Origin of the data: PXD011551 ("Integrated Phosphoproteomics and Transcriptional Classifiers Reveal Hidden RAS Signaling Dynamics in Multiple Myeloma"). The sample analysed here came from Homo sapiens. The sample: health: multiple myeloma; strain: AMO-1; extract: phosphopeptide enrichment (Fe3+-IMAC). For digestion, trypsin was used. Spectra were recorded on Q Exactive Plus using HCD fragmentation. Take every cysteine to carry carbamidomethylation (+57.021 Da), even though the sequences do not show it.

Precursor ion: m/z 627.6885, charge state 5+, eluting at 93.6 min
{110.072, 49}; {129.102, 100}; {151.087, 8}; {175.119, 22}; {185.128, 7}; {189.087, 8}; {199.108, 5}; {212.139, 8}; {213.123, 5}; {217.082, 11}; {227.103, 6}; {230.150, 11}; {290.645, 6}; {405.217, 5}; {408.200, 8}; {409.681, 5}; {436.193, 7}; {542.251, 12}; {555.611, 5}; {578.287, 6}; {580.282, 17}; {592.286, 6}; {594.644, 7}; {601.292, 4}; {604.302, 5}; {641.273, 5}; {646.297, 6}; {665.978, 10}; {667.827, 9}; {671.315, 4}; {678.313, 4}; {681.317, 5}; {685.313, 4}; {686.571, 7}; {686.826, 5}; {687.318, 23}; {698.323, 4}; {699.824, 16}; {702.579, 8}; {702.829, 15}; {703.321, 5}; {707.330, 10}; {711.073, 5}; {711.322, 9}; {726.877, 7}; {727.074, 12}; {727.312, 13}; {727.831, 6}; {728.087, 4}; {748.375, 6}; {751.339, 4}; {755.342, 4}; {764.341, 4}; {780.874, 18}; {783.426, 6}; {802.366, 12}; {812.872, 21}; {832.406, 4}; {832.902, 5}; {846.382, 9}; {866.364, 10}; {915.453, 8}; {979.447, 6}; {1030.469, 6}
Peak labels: 110.072 (imm(H)) | 175.119 (y1) | 212.139 (b2-H2O) | 213.123 (b2-NH3) | 230.150 (b2) | 405.217 (b8-H3PO4++) | 436.193 (PGSGH internal) | 542.251 (y15+++) | 604.302 (y5) | 667.827 (y13-CH4SO++) | 671.315 (y12++) | 678.313 (b14-H2O++) | 687.318 (b14++) | 699.824 (y13++) | 751.339 (y6) | 755.342 (y14-H2O++) | 764.341 (y14++) | 780.874 (y15-CH4SO++) | 802.366 (y7-CH4SO) | 812.872 (y15++) | 866.364 (y7) | 915.453 (y8-CH4SO) | 979.447 (y8) | 1030.469 (y20++)
Leading candidate: KTPEGRAS[+79.9663]PAPGSGHPEGPGAHLDM[+15.9949]NSLDR
Estimated confidence: good, 90%
Alternative assignments: none
Molecular formula: C126H201N42O48PS | Monoisotopic mass: 3133.4037 Da | Precursor mass error: +0.8 ppm | Explained intensity: 42% | Backbone bonds with an ion: 12 of 29 | Protein's organism: Homo sapiens | Observed mass: 3133.406 Da | Order not fixed by the main ion series: K1-T2, P3-A10, P11-G14, P19-H22, N26-D29